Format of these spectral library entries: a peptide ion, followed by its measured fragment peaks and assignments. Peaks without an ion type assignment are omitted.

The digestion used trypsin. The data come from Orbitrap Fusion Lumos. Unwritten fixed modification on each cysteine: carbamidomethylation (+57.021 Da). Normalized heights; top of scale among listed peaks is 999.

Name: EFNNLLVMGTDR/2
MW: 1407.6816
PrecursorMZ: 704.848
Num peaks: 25
120.081 73 Imm-F
158.092 32 y1-NH3+
175.119 483 y1+
249.123 193 a2+
259.107 104 b2-H2O+
273.119 70 y2-NH3+
277.118 51 b2+
290.145 44 y2+
342.177 83 int NNL
373.150 116 b3-H2O+
431.188 43 y4-NH3+
448.214 266 y4+
487.192 105 b4-H2O+
488.179 118 b4-NH3+
505.208 78 b4+
562.229 52 y5-NH3+
579.254 553 y5+
600.275 228 b5-H2O+
618.286 69 b5+
678.322 777 y6+
791.407 999 y7+
904.490 244 y8+
1001.502 32 y9-NH3+
1018.534 148 y9+
1132.575 193 y10+
Estimated confidence: 0.99

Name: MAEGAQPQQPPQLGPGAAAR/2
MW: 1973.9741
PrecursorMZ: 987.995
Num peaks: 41
101.071 20 Imm-Q
175.090 22 a2+
175.119 31 y1+
200.102 18 int AQ
201.087 14 int AE
203.085 45 b2+
226.118 83 int QP
240.097 12 int AEG-H2O
246.156 18 y2+
257.123 49 int QQ
258.108 57 int AEG
317.194 16 y3+
329.145 42 int AEGA
332.128 32 b3+
354.176 139 int QPQ
371.139 22 b4-H2O+
386.166 16 int EGAQ
389.150 24 b4+
432.193 29 a5+
436.256 13 int PPQL
442.178 18 b5-H2O+
460.186 49 b5+
542.308 55 y6+
570.232 16 b6-H2O+
588.245 42 b6+
599.326 135 y7+
685.869 14 y14-NH3++
694.375 22 y14++
712.410 41 y8+
813.357 14 b8+
840.475 13 y9+
937.521 111 y10+
941.412 15 b9+
1017.542 83 y11-NH3+
1034.571 999 y11+
1145.606 61 y12-NH3+
1162.628 82 y12+
1273.660 22 y13-NH3+
1290.691 32 y13+
1370.724 23 y14-NH3+
1387.741 635 y14+
Estimated confidence: 0.99